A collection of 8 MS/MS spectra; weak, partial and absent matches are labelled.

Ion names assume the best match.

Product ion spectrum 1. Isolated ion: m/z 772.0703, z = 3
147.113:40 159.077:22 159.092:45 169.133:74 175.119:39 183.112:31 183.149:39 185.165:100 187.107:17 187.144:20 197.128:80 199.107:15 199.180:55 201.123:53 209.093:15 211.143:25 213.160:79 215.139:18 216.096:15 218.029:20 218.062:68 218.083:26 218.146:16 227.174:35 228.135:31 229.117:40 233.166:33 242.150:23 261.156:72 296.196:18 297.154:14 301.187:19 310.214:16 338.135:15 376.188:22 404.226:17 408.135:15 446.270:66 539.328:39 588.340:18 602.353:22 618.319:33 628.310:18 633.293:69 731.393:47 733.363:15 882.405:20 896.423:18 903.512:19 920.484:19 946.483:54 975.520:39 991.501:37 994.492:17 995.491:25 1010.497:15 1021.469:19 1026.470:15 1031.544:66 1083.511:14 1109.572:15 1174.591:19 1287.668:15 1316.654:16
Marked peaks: 175.119 = y1, 446.270 = y4, 618.319 = y6, 731.393 = y7, 946.483 = y9, 1174.591 = y11, 1287.668 = y12, 197.128 = b2, 296.196 = b3, 628.310 = b12(2+), 991.501 = b19(2+), 169.133 = a2
Peptide: VPVFGTSTHTLDISQLGDLGTR, probability 99%
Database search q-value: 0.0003
Organism: Homo sapiens
Residues whose order the peaks leave open: V1-P2, F4-T10, S14-Q15, G17-D18, G20-T21

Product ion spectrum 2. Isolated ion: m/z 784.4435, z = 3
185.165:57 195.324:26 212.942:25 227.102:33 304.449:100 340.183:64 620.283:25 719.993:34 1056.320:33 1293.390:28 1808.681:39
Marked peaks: 340.183 = b3
Peptide: LPEMQVPKVPDVHLPKAPEVK, probability 60%; alternatively another sequence or form, probability 40%

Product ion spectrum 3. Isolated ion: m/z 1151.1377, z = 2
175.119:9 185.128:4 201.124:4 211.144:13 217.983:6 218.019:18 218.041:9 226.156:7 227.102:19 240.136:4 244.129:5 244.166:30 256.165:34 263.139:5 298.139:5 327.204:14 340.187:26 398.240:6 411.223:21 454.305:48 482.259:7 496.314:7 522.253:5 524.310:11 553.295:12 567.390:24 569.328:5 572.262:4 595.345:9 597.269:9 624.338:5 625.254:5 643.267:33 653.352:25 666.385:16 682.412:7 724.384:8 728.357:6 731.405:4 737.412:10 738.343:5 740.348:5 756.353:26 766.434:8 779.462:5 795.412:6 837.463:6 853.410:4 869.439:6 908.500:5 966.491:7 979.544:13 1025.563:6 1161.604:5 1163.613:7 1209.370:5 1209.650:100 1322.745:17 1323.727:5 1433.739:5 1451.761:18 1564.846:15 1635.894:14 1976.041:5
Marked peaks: 244.166 = y2, 454.305 = y4, 567.390 = y5, 682.412 = y6, 1025.563 = y10, 1209.650 = y12, 1322.745 = y13, 1451.761 = y14, 1564.846 = y15, 1635.894 = y16, 256.165 = b3, 327.204 = b4, 553.295 = b6, 666.385 = b7, 737.412 = b8, 979.544 = b10, 226.156 = y2-H2O, 653.352 = y13-NH3(2+), 1433.739 = y14-H2O, 185.128 = internal AL, 211.144 = internal IP, 227.102 = internal PE, 298.139 = internal APE, 340.187 = internal PEL, 411.223 = internal LAPE, 524.310 = internal PELAL
Peptide: AALAPELALEIPSGSQADIPLPK, probability 99%
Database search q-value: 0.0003
Organism: Homo sapiens
Residues whose order the peaks leave open: A1-L3, P5-E6, P12-S13, G14-A17, P20-L21, P22-K23

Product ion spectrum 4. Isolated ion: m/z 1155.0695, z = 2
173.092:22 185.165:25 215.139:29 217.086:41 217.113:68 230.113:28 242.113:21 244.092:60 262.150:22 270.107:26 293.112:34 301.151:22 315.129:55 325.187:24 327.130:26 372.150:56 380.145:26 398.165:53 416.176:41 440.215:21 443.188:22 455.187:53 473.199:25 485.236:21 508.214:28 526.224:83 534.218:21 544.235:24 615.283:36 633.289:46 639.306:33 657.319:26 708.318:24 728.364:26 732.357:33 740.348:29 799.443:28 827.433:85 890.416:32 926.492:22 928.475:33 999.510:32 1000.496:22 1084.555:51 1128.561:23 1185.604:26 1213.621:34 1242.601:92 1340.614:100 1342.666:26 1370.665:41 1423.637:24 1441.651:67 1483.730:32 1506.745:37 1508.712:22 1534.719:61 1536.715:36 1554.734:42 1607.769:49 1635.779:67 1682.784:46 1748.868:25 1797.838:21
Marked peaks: 270.107 = b3, 327.130 = b4, 398.165 = b5, 1607.769 = b18, 633.289 = b8-H2O, 242.113 = a3
Peptide: GDPGAPGVDSSIEGPTGLKGERGR, probability 60%; alternatively another sequence or form, probability 40%

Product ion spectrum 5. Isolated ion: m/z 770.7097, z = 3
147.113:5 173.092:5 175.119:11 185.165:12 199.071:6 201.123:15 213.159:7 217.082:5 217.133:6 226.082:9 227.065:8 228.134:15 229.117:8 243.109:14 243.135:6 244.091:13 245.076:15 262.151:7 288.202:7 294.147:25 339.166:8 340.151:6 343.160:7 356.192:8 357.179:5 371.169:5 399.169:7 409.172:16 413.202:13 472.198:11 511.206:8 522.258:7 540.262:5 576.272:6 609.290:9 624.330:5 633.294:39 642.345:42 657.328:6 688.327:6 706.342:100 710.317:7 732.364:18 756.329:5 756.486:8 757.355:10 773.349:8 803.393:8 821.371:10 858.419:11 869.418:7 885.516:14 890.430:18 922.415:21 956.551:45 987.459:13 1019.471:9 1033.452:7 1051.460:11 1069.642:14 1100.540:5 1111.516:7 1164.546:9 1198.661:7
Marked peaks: no assignments
Peptide: no confident match

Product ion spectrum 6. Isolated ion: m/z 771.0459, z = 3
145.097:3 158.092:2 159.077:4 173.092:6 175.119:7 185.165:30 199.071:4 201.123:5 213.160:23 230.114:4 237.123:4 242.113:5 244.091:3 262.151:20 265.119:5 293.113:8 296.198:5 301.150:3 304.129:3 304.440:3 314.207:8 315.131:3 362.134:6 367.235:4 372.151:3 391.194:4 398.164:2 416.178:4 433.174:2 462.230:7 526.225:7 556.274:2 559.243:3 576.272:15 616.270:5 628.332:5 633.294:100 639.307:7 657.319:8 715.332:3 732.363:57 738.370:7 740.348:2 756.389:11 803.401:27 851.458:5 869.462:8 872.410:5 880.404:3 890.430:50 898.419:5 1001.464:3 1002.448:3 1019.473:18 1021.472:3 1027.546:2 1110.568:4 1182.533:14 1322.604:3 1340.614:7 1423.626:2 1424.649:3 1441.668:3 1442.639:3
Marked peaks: no assignments
Peptide: none found

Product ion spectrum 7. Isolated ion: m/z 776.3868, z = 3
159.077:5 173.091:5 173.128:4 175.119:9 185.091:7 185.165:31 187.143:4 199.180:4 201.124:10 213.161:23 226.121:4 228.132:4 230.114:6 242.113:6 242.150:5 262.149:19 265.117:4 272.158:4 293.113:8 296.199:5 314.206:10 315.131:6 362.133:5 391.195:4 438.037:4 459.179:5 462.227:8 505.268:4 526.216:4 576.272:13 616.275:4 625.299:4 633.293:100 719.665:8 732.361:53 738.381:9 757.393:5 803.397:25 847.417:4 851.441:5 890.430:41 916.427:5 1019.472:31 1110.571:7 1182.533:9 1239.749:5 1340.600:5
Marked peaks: no assignments
Peptide: unassigned

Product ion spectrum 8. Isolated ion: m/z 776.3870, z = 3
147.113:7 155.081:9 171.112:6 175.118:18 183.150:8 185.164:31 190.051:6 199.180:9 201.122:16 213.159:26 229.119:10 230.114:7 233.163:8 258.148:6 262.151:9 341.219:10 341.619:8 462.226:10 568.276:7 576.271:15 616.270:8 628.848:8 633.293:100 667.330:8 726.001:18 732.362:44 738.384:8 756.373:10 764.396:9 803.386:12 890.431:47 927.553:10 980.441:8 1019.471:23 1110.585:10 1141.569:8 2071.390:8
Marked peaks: no assignments
Peptide: unassigned

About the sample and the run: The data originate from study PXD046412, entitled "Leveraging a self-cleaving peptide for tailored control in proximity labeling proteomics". In terms of species, the sample is from Homo sapiens. Enzyme: trypsin. Instrument | Q Exactive HF. Peaks come from MaxQuant's processed lists, in which most multiply charged fragments are given as 1+.